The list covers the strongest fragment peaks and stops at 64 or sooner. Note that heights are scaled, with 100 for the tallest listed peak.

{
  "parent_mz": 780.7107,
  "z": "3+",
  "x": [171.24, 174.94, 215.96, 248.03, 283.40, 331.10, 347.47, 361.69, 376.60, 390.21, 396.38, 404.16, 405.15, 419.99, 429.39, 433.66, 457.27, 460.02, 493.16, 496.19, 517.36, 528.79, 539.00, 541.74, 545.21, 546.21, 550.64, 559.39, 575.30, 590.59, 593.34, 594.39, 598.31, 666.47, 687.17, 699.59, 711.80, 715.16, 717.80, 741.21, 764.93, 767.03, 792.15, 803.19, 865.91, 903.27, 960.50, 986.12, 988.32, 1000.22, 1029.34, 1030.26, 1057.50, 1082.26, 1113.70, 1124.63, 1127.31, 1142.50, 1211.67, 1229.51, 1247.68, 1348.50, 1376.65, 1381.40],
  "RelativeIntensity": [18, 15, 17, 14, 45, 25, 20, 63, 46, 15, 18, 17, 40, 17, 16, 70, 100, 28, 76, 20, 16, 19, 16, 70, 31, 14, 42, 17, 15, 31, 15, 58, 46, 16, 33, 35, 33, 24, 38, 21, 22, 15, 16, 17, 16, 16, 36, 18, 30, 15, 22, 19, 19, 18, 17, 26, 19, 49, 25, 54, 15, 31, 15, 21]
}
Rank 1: (+229.16)-NLHQSGFSLS(+79.97)GTQVDEGVR, possible, 45% / (+229.16)-NLHQSGFS(+79.97)LSGTQVDEGVR, possible, 40% / (+229.16)-NLHQS(+79.97)GFSLSGTQVDEGVR, unlikely, 15%
Precursor neutral mass: 2339.110 Da
Assigned peaks (first sequence): {"y1": 174.94, "y3": 331.10, "y4": 460.02, "y5": 575.30, "y8": 903.27, "y9": 960.50, "y10": 1127.31, "y18³⁺": 666.47, "b2": 457.27, "b3": 594.39, "b4²⁺": 361.69, "b5²⁺": 405.15, "b6²⁺": 433.66, "y13-H3PO4": 1376.65, "b9-H2O²⁺": 598.31, "a2": 429.39}

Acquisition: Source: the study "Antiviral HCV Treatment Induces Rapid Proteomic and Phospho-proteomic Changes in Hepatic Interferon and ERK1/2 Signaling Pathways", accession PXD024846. Sample source (organism): Homo sapiens. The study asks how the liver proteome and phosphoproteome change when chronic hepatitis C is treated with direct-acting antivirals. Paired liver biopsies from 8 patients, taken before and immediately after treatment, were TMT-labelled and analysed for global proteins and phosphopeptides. Experimental condition: material: liver biopsy; clinical group: chronic hepatitis C virus infection; treatment: before and after direct-acting antiviral therapy mixed in TMT plex. Spectra were acquired on Orbitrap Fusion. Fragments were measured at unit resolution, so match them within 0.5 m/z.